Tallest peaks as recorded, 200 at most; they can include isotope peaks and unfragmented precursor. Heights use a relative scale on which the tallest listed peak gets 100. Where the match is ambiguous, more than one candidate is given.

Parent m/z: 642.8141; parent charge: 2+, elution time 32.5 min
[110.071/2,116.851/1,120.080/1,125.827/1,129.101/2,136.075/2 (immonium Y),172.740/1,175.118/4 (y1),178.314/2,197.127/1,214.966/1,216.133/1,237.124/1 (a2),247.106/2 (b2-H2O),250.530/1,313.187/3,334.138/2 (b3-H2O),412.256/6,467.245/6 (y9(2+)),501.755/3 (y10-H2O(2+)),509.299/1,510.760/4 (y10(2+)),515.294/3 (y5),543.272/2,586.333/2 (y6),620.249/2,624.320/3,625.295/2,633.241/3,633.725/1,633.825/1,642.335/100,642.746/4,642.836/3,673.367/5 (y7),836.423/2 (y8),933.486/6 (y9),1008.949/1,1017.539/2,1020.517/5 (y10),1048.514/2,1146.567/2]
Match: YTSPYSAPTAAR [99%]
Mods: none
Theoretical neutral mass: 1283.6146 Da
Error: -0.8 ppm
Share of listed intensity explained: 23%
Cleavages seen: 7 of 11
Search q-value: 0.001
Neutral mass: 1283.614 Da
Specificity: one end was not made by the enzyme
Residues whose order the peaks leave open: Y1-T2, P8-A11

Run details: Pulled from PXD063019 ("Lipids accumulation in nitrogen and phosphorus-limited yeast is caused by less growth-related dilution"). The study covers Yarrowia lipolytica and Rhodotorula toruloides. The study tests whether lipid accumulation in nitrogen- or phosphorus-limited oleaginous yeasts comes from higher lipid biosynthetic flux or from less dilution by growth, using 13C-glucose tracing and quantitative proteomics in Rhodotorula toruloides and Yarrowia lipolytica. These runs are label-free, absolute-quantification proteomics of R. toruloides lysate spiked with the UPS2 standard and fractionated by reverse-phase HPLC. The sample: strain: IFO0880; material: cells; method: label-free data-dependent acquisition, Orbitrap Fusion Lumos. The enzyme used for digestion was trypsin. Fragmentation mode: HCD.